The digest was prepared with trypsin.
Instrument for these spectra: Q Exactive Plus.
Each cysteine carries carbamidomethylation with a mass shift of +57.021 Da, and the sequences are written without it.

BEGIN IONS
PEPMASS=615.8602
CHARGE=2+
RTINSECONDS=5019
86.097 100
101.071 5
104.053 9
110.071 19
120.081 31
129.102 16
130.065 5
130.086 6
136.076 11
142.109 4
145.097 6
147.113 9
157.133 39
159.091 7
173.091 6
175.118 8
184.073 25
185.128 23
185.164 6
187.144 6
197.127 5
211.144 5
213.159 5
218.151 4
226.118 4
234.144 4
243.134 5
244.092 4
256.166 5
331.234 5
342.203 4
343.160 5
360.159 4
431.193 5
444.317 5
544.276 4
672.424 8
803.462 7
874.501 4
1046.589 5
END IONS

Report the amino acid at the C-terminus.
K, lysine.

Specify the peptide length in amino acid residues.
The peptide has 12 residues.

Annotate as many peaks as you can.
86.097 = immonium L/I | 157.133 = a2 | 185.128 = b2 | 129.102 = y1-H2O | 104.053 = immonium M | 147.113 = y1 | 672.424 = y6 | 803.462 = y7 | 130.086 = y1-NH3 | 145.097 = internal AT-CO | 173.091 = internal AT | 256.166 = b3 | 331.234 = y3 | 1046.589 = y10 | 444.317 = y4 | 431.193 = internal AMLD | 218.151 = y2 | 360.159 = internal MLD | 874.501 = y8 | 342.203 = internal LDI

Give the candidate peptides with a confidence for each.
* ALATAMLDILAK (very strong, 99%)

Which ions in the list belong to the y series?
y1, y2, y3, y4, y6, y7, y8 and y10.

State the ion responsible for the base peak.
At m/z 86.097: immonium L/I, corresponding to the immonium ion of leucine or isoleucine.

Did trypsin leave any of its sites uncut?
None were missed.

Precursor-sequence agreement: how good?
With a calculated m/z of 615.8599, the error comes to +0.4 ppm.